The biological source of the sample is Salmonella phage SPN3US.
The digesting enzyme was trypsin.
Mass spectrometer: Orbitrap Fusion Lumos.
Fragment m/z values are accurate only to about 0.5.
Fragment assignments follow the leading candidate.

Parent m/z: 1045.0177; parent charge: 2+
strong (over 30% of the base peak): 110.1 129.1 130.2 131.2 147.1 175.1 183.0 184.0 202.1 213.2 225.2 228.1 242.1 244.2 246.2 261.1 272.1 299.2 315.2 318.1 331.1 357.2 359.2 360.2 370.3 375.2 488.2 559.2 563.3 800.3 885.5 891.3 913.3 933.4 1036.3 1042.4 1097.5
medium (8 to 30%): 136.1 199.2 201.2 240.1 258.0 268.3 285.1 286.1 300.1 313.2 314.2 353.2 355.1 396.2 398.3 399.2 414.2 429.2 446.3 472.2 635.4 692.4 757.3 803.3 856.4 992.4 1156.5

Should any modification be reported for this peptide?
The answer is no.

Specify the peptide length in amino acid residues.
18 amino acid residues.

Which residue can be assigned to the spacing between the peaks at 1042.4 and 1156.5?
Observed 114.1, residue mass 114.0, matched to asparagine (N).

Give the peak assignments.
129.1 y1-H2O+
147.1 y1+
228.1 y2-H2O+
246.2 y2+
375.2 y3+
559.2 b5+
563.3 y5+
635.4 b11++
692.4 y6+
800.3 b7+
803.3 y7-NH3+
913.3 b8+
933.4 y8+
1036.3 precursor-H2O++
1042.4 b9+
1156.5 b10+

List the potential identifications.
SAERDQLLENLQEGMEVK
Confidence: 0.99

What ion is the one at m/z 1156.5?
The peak at m/z 1156.5 belongs to b10+, i.e. the first 10 residues (SAERDQLLEN), charge 1+.